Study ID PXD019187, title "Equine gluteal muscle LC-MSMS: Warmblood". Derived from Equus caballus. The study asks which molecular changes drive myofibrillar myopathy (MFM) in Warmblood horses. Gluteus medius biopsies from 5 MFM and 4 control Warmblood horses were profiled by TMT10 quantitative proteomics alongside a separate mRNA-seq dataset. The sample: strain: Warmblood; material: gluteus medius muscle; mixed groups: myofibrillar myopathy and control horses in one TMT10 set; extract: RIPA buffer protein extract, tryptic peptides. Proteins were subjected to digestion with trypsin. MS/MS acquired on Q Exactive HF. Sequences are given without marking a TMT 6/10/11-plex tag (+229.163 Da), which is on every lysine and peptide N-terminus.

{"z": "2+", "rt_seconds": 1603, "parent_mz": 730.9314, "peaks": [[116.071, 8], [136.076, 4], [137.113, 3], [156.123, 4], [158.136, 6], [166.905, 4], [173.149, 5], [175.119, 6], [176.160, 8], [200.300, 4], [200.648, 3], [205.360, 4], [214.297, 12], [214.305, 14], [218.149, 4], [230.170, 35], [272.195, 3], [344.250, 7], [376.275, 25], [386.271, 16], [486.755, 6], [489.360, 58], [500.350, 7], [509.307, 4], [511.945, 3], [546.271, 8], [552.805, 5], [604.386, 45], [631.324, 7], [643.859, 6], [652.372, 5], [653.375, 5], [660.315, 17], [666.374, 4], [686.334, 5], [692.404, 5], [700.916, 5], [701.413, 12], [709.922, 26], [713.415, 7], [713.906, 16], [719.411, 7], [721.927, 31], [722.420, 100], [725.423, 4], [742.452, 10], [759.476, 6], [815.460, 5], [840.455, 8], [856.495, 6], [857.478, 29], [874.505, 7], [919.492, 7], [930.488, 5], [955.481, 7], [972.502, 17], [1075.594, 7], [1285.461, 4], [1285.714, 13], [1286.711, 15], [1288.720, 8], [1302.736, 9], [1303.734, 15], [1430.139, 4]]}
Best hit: RRAEDDLK 0.99
Error: -2.1 ppm
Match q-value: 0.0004
Measured neutral mass: 1459.848 Da
Stretches of unproven order: A3-E4
Peaks accounted for: 722.420 precursor-NH3++ | 489.360 y2 | 604.386 y3 | 230.170 cleaved tag | 721.927 precursor-H2O++ | 857.478 b5 | 376.275 y1 | 972.502 b6 | 386.271 b1 | 742.452 b4 | 840.455 b5-NH3 | 955.481 b6-NH3 | 719.411 y4 | 919.492 y6 | 1075.594 y7 | 486.755 b6++ | 725.423 b4-NH3